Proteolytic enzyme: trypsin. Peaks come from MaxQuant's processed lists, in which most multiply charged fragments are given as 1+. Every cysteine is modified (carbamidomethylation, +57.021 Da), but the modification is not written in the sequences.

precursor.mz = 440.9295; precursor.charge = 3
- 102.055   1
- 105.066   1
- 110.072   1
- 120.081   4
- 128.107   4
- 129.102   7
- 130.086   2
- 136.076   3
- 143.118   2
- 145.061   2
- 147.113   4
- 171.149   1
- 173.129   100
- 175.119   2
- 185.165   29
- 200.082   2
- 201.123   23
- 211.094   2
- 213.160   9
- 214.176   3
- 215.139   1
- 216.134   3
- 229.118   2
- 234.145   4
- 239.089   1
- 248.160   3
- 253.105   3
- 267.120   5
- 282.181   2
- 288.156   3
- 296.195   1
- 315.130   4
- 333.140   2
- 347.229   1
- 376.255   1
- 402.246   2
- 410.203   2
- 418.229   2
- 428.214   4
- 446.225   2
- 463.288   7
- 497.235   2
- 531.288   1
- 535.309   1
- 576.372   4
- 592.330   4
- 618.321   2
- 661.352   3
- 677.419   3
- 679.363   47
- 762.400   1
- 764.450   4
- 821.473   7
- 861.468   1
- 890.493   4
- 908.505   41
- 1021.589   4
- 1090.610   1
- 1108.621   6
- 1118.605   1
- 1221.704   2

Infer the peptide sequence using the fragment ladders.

Precursor m/z = 440.9295, charge = 3+, neutral mass = 1319.767 Da.

The y series is read from the C-terminus and starts from water plus a proton (19.018):
y1 147.113: +128.095 = K
y2 248.160: +101.047 = T
y3 376.255: +128.095 = K
y4 463.288: +87.033 = S
y5 576.372: +113.084 = L/I
y6 677.419: +101.047 = T
y7 764.450: +87.031 = S
y8 821.473: +57.023 = G
y9 908.505: +87.032 = S
y10 1021.589: +113.084 = L/I
y11 1108.621: +87.032 = S
y12 1221.704: +113.083 = L/I
Step from the final y ion to the whole peptide (MH+): 99.07 = V

Matched to VLSISGSTISKTK, 1319.766 Da calc. Telling L from I takes more than these masses.

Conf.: very high, 99%
Peak identities: y1-18 (129.102) | y1-17 (130.086) | y1 (147.113) | a2 (185.165) | b2 (213.160) | y2 (248.160) | b3-18 (282.181) | internal-SIS (288.156) | internal-SGST (333.140) | y3 (376.255) | y4 (463.288) | y5 (576.372) | y6 (677.419) | y7 (764.450) | y8 (821.473) | y9-18 (890.493) | y9 (908.505) | y10 (1021.589) | y11-18 (1090.610) | y11 (1108.621) | y12 (1221.704)